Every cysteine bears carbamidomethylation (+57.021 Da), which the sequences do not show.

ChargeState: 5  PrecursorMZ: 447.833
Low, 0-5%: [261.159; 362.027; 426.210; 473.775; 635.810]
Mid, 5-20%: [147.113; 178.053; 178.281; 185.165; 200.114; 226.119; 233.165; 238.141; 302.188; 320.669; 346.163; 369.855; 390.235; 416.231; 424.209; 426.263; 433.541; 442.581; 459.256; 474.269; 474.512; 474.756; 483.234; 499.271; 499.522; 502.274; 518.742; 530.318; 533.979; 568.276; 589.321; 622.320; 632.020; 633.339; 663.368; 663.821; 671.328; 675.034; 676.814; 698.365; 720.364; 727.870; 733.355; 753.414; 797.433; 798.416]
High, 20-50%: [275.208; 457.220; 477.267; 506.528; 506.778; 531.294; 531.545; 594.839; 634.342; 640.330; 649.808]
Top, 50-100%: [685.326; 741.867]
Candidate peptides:
1. (+43.01)-RPEGMHREVYALLYSDKK (very likely)
Molecular formula: C98H155N29O29S
Bonds covered: 13 of 17
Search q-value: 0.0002
Measured neutral mass: 2234.129 Da
Order not shown by the fragments: P2-E3, M5-E8
Assigned peaks: y1 at 147.113; y2 at 275.208; y3 at 390.235; y4 at 477.267; y5 at 640.330; y5²⁺ at 320.669; y6 at 753.414; b1 at 200.114; b3 at 426.210; b4 at 483.234; b8²⁺ at 518.742; b8³⁺ at 346.163; b9²⁺ at 568.276; b10²⁺ at 649.808; b10³⁺ at 433.541; b11²⁺ at 685.326; b11³⁺ at 457.220; b12²⁺ at 741.867; b13²⁺ at 798.416; y4-H2O at 459.256; y5-H2O at 622.320; b11-NH3²⁺ at 676.814; b12-NH3²⁺ at 733.355

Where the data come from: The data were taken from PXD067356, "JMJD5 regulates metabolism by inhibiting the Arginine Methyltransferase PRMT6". The study's record names Homo sapiens and Mus musculus. Experimental condition: genotype: JMJD5 wild type. The protein sample was treated with trypsin for digestion. Fragmentation: HCD; instrument: Orbitrap Fusion Lumos.